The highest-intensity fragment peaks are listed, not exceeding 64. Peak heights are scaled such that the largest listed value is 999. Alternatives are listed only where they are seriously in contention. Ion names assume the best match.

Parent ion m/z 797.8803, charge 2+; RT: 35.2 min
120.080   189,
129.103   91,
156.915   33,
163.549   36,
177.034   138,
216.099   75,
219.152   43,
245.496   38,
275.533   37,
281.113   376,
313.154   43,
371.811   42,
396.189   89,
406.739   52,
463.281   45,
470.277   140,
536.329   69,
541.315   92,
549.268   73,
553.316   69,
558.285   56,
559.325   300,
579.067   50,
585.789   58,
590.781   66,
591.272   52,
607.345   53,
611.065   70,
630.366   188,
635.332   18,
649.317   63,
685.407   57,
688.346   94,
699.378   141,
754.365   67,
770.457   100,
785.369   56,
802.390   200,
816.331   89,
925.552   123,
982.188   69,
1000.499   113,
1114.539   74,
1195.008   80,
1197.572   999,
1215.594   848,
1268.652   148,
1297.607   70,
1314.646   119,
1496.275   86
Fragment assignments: 281.113: y2, 470.277: b4, 541.315: b5, 688.346: b6, 802.390: b7, 1000.499: b9, 1114.539: b10, 1215.594: b11, 1314.646: b12, 785.369: b7-NH3, 549.268: b10-NH3++, 1197.572: b11-H2O, 1297.607: b12-NH3, 649.317: b12-NH3++, 216.099: int. TN, 313.154: int. NPT, 120.080: Imm-F
Plausible peptides:
  KNQVAM(+15.99)NPTNTVFD, probability 0.99
Modifications: oxidation on M6; Chemical formula: C67H107N19O24S; Monoisotopic mass: 1593.7457 Da; Mass error: +0.2 ppm; Explained intensity: 58%; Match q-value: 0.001; Stretches of unproven order: K1-V4, P8-T9, F13-D14

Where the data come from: This sample is of Homo sapiens origin. Conditions of this sample: strain: C1R.B*07:02; material: B-lymphoblastoid cells; genotype: transfected with HLA-B*07:02; treatment: uninfected; extract: HLA class I peptides immunopurified with W6/32 antibody; fraction: pool 5. Keep in mind that nobody digested this sample with a protease before measuring it. MS/MS acquired on Q Exactive.